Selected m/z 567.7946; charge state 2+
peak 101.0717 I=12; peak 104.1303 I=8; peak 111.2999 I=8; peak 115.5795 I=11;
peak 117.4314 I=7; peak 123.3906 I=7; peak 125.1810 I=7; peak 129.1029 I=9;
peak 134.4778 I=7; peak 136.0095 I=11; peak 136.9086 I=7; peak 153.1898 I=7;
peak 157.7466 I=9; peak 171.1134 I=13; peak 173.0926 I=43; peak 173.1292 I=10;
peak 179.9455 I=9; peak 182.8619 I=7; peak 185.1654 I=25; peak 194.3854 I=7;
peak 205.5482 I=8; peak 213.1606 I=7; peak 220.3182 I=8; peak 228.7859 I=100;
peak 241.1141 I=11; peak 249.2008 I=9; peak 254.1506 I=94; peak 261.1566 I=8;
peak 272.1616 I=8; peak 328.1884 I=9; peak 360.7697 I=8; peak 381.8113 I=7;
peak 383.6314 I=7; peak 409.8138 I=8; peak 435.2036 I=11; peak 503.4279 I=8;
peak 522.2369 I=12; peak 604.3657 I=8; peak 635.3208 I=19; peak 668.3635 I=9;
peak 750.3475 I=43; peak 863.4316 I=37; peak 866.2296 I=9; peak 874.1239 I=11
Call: ATVLDLSC(+71.04)NK (fairly high)
Modifications: propionamide on C8 | Elemental formula: C47H83N13O17S | Theoretical neutral mass: 1133.5751 Da | Error: -0.4 ppm | Explained intensity: 47% | Bonds covered: 7 of 9 | Taxon: Mus musculus | Precursor neutral mass: 1133.575 Da | Residues the ladder does not order: A1-T2, N9-K10
Peaks accounted for:
261.1566 y2 +NK
435.2036 y3 +C(+71.04)
522.2369 y4 +S
635.3208 y5 +L
750.3475 y6 +D
863.4316 y7 +L
173.0926 b2 +AT
272.1616 b3 +V
129.1029 y1-H2O
254.1506 b3-H2O
185.1654 internal-VL-CO
213.1606 internal-VL
328.1884 internal-VLD

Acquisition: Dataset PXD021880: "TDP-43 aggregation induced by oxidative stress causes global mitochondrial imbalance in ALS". Biological source: Mus musculus. The protein sample was treated with trypsin for digestion. Which instrument? Q Exactive HF. Fragment peaks have been charge-reduced to 1+ wherever their charge could be determined.